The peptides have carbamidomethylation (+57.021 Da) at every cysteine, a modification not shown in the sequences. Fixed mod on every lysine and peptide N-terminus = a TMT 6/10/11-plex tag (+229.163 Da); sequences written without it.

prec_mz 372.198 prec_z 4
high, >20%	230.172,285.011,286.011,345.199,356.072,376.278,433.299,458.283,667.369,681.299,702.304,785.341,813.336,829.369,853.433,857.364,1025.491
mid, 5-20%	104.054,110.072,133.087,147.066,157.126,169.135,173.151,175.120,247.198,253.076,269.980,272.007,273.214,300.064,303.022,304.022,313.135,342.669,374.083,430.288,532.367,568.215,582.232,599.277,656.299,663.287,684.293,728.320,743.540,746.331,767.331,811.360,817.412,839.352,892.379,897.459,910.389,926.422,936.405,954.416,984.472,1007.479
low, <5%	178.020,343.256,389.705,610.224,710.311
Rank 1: DLMTEPVGK with a calcium ion in place of two protons (+37.947 Da); the site is not settled, 90%
Measured neutral mass: 1484.763 Da
Fragment matches: 104.054 imm M | 230.172 intact tag | 345.199 b1 | 376.278 y1 | 389.705 y5-H2O 2+ | 430.288 a2 | 433.299 y2 | 458.283 b2 | 532.367 y3 | 829.369 a5 | 839.352 b5-H2O | 857.364 b5 | 897.459 y6 | 926.422 a6 | 936.405 b6-H2O | 954.416 b6

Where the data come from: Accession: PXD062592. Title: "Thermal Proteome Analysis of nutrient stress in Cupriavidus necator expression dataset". Species: Cupriavidus necator H16. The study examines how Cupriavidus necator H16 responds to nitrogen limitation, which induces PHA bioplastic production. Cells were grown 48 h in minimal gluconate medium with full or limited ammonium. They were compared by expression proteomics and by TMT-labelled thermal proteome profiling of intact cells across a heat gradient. Conditions of this sample: strain: H16; material: cells. The peptides come from proteins digested with trypsin. Instrument used: Q Exactive. Fragments with a clear isotope pattern were recalculated as singly charged ions.